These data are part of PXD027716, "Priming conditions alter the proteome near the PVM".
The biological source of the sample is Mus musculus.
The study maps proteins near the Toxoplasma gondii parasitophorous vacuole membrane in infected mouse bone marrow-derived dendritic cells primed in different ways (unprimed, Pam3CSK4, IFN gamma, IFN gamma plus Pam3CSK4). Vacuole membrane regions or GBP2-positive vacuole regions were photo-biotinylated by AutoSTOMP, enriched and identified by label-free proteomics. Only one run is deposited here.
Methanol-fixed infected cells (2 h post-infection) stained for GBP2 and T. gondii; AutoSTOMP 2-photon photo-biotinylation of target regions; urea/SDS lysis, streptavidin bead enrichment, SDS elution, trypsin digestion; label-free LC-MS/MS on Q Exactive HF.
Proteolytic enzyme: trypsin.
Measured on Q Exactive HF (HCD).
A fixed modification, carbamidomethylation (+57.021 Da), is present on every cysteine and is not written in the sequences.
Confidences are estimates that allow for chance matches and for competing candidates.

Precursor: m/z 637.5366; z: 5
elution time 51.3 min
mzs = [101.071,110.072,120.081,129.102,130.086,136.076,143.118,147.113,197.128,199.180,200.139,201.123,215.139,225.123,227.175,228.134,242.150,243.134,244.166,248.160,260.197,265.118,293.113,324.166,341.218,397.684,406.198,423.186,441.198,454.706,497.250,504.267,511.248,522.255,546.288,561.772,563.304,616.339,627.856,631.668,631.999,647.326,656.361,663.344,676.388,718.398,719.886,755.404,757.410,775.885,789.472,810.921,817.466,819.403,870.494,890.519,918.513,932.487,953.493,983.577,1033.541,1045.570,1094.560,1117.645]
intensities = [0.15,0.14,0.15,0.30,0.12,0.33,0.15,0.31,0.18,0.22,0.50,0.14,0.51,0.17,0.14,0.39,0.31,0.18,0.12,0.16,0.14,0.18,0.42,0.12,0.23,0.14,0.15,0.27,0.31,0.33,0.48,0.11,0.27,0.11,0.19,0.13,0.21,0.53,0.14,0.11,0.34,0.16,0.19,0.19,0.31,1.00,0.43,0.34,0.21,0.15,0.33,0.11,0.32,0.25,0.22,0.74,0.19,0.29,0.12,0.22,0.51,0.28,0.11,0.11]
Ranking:
1. AGILDLGHPIYQGPNQALEDNKGHLAVQSK: 0.60
Explained peaks: 101.071 [a2+] | 110.072 [imm(H)] | 129.102 [y1-H2O+] | 130.086 [y1-NH3+] | 136.076 [imm(Y)] | 147.113 [y1+] | 242.150 [b3+] | 663.344 [y12++] | 719.886 [y13++] | 755.404 [y14++] | 810.921 [y15-NH3++] | 953.493 [y18++]
Probably mixed in: ELDTVTLEDIK, 2+, precursor 638.34. Ions: 243.134 [b2+] | 260.197 [y2+] | 504.267 [y4+] | 718.398 [y6+] | 817.466 [y7+] | 918.513 [y8+] | 1033.541 [y9+]